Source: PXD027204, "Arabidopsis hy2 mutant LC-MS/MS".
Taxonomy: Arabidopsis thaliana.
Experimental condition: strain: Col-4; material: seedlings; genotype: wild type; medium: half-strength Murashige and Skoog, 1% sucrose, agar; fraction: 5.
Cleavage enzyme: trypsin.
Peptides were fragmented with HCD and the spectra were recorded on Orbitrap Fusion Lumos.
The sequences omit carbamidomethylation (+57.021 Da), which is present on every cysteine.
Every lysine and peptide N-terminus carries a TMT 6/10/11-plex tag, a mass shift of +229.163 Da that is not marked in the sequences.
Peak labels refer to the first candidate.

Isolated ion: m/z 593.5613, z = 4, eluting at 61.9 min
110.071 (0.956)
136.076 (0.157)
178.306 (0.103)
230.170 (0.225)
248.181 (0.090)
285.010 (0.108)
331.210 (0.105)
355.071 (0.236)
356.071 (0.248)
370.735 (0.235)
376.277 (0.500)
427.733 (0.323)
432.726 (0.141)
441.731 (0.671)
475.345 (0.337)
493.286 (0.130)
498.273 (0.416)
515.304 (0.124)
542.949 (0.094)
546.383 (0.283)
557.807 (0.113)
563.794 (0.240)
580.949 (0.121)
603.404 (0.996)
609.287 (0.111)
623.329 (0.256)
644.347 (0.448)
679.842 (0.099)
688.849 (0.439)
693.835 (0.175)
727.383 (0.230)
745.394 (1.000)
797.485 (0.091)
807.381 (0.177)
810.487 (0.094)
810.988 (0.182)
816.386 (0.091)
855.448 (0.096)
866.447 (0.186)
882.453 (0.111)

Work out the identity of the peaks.
| m/z | ion |
|---|---|
| 110.071 | imm H |
| 230.170 | intact tag |
| 370.735 | y5^2 |
| 376.277 | y1 |
| 432.726 | b6-H2O^2 |
| 441.731 | b6^2 |
| 475.345 | y2 |
| 493.286 | y8^2 |
| 498.273 | b7^2 |
| 515.304 | b3 |
| 542.949 | y13^3 |
| 546.383 | y3 |
| 557.807 | y9^2 |
| 563.794 | b8^2 |
| 603.404 | y4 |
| 609.287 | b15^3 |
| 623.329 | y10^2 |
| 644.347 | b4 |
| 679.842 | y11-H2O^2 |
| 688.849 | y11^2 |
| 693.835 | b10^2 |
| 727.383 | b5-H2O |
| 745.394 | b5 |
| 797.485 | y6 |
| 807.381 | b13-H2O^2 |
| 816.386 | b13^2 |
| 882.453 | b6 |

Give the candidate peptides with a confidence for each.
DGIETHLMMETSGHGAVK
Chance of being right: 99%

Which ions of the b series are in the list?
b3, b4, b5, b6, b7, b8, b10, b13 and b15.